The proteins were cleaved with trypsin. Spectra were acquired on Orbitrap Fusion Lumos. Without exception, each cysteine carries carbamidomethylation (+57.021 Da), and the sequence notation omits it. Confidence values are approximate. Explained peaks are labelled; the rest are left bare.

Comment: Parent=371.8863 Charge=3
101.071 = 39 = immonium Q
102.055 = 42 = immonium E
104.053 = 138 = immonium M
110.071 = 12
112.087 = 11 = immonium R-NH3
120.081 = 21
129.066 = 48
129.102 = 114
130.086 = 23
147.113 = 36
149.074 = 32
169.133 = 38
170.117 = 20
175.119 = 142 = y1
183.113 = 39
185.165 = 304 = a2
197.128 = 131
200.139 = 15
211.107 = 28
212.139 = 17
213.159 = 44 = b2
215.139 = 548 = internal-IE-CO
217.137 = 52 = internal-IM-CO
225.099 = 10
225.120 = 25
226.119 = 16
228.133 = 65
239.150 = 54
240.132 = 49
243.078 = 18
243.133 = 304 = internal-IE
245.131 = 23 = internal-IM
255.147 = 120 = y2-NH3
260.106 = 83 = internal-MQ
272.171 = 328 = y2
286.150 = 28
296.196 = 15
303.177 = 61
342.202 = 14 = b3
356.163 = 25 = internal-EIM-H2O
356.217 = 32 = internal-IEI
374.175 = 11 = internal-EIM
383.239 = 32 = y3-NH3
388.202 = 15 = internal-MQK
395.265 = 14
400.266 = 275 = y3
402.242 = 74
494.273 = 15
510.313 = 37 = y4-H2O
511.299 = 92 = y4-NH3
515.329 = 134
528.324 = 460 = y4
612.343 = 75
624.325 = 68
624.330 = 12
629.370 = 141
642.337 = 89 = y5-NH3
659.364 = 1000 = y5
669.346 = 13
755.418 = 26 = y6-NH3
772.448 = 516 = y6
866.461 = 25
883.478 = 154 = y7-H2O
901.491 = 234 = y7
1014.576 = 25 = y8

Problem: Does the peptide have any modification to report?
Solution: Negative.

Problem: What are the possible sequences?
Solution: VIEIMQKPR
Probability correct: 99%